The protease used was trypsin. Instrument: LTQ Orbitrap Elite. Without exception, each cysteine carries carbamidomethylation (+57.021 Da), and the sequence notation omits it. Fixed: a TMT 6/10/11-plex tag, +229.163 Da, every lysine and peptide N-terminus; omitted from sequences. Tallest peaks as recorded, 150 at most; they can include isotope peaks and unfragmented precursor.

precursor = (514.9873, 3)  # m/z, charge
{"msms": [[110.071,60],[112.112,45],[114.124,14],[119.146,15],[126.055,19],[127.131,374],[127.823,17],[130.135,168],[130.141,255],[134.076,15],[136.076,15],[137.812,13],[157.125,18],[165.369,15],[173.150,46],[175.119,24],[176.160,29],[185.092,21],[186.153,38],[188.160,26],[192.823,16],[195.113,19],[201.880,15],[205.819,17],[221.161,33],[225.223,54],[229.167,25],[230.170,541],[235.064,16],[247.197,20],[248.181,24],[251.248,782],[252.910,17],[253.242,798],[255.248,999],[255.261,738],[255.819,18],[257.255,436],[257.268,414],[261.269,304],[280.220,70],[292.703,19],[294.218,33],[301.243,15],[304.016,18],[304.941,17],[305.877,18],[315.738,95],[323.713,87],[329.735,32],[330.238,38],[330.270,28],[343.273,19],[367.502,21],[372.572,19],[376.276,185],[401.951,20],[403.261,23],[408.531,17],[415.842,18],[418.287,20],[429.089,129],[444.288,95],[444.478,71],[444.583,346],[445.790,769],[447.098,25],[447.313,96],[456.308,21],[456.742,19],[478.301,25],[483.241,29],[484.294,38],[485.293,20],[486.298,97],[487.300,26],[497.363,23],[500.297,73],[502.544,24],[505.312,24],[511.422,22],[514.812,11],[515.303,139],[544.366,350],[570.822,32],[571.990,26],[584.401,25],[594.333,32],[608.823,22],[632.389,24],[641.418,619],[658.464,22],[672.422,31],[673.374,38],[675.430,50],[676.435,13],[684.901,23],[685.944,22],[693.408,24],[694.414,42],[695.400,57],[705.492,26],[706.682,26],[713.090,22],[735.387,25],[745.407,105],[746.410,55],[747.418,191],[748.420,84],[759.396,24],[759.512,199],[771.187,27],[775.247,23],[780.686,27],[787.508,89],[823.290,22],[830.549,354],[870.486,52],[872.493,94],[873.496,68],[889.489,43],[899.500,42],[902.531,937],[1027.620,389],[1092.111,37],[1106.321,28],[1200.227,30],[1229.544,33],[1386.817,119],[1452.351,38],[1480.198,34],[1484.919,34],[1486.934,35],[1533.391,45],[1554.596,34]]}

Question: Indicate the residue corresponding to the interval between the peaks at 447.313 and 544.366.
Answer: The spacing of 97.053 matches proline (P), whose residue mass is 97.053.

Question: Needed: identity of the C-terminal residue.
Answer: It is lysine (K).

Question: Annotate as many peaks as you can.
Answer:
- y1, 376.276
- y2, 447.313
- y3, 544.366
- y4, 641.418
- b1^2+, 294.218
- b2, 658.464
- b2^2+, 329.735
- b3, 787.508
- b4, 902.531
- b5^2+, 500.297
- a3, 759.512
- cleaved tag, 230.170
- reporter, 127.131
- reporter, 130.135
- reporter, 130.141

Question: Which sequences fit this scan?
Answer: KAEDPPAK (0.99)